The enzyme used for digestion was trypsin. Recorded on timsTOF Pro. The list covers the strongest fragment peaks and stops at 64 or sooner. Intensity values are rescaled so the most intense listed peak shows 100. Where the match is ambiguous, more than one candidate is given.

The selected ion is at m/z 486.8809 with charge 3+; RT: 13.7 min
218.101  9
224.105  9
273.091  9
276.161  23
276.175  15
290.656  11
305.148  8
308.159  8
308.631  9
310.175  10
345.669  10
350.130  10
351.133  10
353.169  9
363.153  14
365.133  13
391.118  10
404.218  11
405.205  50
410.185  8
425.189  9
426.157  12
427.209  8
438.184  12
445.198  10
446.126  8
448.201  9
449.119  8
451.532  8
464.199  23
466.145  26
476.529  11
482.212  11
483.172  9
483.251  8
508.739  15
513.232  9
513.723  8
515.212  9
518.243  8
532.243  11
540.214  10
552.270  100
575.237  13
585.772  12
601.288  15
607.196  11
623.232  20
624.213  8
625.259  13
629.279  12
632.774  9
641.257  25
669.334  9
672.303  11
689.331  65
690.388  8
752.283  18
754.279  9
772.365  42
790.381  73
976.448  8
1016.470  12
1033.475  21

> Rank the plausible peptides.
C[Carbamidomethyl]QHGWTHFETR
How sure: confident

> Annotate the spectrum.
276.161  y2
405.205  y3
552.270  y4
689.331  y5
790.381  y6
976.448  y7
1033.475  y8
585.772  y9(2+)
426.157  b3
483.172  b4
672.303  y5-NH3
772.365  y6-H2O
466.145  b4-NH3
752.283  b6-H2O
425.189  internal-WTH
482.212  internal-HGWT

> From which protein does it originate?
Galactose-specific lectin nattectin-like (LOC113089128, A0A6P6NTE5, Carassius auratus), residues 44 to 54.

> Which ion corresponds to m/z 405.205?
m/z 405.205 = y3; the last 3 residues (ETR), charge 1+.

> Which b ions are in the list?
b3 and b4.

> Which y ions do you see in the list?
y2, y3, y4, y5, y6, y7, y8 and y9.